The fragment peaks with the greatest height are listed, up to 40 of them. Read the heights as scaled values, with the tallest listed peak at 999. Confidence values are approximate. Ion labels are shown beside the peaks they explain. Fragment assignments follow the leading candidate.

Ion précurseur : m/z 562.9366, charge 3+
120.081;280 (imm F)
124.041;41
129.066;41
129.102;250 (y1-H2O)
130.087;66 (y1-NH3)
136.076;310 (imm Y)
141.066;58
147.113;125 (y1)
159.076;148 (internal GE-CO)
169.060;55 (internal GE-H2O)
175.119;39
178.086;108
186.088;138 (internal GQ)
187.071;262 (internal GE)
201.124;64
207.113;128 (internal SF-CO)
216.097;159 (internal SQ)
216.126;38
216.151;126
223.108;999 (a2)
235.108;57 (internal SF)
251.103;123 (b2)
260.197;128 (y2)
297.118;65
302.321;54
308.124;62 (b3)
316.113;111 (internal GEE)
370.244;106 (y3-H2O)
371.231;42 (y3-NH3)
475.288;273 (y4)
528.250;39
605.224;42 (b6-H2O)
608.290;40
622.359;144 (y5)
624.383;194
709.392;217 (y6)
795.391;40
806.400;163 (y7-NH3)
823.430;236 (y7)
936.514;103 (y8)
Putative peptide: SYGEEGQLNSFSQLK [99%]
Calculated monoisotopic mass: 1685.7897 Da
Error: -1.0 ppm
Matched intensity: 83%
Bond coverage: 9 of 14
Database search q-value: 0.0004
Measured neutral mass: 1685.788 Da
Residues whose order the peaks leave open: S1-Y2, E4-Q7, S12-Q13

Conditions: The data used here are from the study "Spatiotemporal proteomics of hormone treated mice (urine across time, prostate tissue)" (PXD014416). Sample source (organism): Mus musculus. Experimental condition: material: prostate; treatment: untreated; time: 8 weeks. The enzyme used for digestion was trypsin. MS2 spectra: HCD, acquired on Q Exactive.